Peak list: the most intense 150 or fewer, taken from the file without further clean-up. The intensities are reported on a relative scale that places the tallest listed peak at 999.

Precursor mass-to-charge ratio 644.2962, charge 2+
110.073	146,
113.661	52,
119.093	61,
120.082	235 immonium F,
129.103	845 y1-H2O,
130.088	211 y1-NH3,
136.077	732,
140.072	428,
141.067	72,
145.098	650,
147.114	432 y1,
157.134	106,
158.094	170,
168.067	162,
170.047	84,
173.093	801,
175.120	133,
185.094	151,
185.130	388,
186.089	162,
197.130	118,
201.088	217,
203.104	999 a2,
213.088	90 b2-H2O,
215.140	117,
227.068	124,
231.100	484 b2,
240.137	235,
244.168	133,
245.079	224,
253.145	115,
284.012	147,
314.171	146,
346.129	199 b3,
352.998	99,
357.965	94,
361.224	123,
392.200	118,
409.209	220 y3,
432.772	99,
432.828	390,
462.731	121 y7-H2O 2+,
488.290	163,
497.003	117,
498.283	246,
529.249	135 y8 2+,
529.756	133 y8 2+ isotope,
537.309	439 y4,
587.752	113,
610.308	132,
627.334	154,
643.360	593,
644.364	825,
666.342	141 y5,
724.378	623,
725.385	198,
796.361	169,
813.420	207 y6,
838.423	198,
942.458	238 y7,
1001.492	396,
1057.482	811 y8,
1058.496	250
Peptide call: TEDEFEKFDK
Posterior probability: 0.99
Also possible: -
Intensity explained: 35%; Backbone bonds with an ion: 7 of 9; Observed mass: 1286.578 Da; Stretches of unproven order: T1-E2, F8-D9

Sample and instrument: The sample comes from Homo sapiens. Precursor fragmentation: HCD.